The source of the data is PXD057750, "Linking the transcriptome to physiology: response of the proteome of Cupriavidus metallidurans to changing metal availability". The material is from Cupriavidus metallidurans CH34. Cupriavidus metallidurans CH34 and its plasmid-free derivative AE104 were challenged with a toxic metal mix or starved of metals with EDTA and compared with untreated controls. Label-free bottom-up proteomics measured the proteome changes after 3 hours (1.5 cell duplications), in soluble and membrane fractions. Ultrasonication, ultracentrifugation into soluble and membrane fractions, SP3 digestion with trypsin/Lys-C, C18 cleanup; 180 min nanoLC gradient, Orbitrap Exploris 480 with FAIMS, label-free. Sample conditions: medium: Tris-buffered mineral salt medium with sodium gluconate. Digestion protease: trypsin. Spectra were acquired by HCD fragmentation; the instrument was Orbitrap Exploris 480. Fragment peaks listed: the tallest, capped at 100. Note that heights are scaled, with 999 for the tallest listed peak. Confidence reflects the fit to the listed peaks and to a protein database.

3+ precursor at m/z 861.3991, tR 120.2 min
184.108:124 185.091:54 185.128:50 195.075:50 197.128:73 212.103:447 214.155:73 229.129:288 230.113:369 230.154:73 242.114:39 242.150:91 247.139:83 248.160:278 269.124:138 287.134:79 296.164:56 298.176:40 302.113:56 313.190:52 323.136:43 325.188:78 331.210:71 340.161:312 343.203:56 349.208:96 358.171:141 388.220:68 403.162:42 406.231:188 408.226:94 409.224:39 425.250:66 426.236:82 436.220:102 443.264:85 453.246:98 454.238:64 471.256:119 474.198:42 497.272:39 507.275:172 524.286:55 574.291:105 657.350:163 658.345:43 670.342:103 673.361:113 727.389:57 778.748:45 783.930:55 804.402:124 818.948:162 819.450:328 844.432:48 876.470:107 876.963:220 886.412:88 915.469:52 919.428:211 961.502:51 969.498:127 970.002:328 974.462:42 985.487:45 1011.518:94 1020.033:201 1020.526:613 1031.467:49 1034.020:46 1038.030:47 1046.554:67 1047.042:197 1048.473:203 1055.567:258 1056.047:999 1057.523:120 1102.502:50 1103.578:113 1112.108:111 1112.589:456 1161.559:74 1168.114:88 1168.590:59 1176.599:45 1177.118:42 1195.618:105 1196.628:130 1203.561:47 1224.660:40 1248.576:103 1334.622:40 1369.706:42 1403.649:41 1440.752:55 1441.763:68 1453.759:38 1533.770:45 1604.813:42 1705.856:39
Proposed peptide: VGM(ox)NVRWDGATMSLEDMVNEGVR, probability 0.90
PTMs: oxidation on M3
Chemical formula: C106H172N32O37S3
Error: +1.2 ppm
Bond coverage: 12 of 22
Source protein: Fumarate hydratase class I (fumA, Q1LL24)
Protein positions: 92-114
Species: Cupriavidus metallidurans
Observed mass: 2581.175 Da
Peaks accounted for:
331.210	y3+
453.246	b5-CH4SO+
574.291	y5+
673.361	y6+
804.402	y7+
919.428	y8+
974.462	b8+
1031.467	b9+
1048.473	y9+
1102.502	b10+
1161.559	y10+
1203.561	b11+
1248.576	y11+
1334.622	b12+
Further peaks fit a co-eluting peptide: AGTQLATWDALTRPIVSEYTGTTK (3+), giving b3+ 230.113, y2+ 248.160, y3+ 349.208, b4+ 358.171, y4+ 406.231, b5+ 471.256, y5+ 507.275, y6+ 670.342, y8+ 886.412, y9+ 985.487, y11+ 1195.618